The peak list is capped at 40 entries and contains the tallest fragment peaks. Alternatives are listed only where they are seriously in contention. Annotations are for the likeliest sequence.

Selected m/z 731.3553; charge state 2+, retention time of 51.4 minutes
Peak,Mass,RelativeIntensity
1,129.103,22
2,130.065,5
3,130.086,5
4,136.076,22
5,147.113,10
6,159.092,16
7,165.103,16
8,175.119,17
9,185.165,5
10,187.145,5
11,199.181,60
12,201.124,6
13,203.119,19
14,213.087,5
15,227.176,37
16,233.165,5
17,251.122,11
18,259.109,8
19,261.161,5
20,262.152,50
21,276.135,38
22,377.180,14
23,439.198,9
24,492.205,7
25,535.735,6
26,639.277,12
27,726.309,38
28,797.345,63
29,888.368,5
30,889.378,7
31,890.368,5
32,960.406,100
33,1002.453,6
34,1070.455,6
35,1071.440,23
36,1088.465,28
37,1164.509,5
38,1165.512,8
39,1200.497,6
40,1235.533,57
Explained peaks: [(175.119, "y1"), (262.152, "y2"), (377.180, "y3"), (492.205, "y4"), (639.277, "y5"), (726.309, "y6"), (797.345, "y7"), (960.406, "y8"), (1088.465, "y9"), (1235.533, "y10"), (227.176, "b2"), (1070.455, "y9-H2O"), (1071.440, "y9-NH3"), (535.735, "y9-H2O(2+)"), (199.181, "a2"), (233.165, "int IF-CO"), (261.161, "int IF"), (276.135, "int FQ"), (439.198, "int FQY"), (136.076, "imm(Y)")]
Plausible peptides: {"LIFQYASFN[+0.9840]N[+0.9840]SR": 0.99}
Modified residues: deamidation on N9 and deamidation on N10
Formula: C67H96N16O21
Theoretical neutral mass: 1460.6936 Da
Explained intensity: 77%
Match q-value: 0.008
Measured neutral mass: 1460.696 Da

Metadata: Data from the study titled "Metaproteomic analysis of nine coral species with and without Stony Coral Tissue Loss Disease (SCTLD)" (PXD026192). Experimental condition: organism: Pseudodiploria clivosa; material: coral nubbin (tissue with skeleton). The enzyme used for digestion was trypsin. The instrument in this experiment was Orbitrap Fusion Lumos.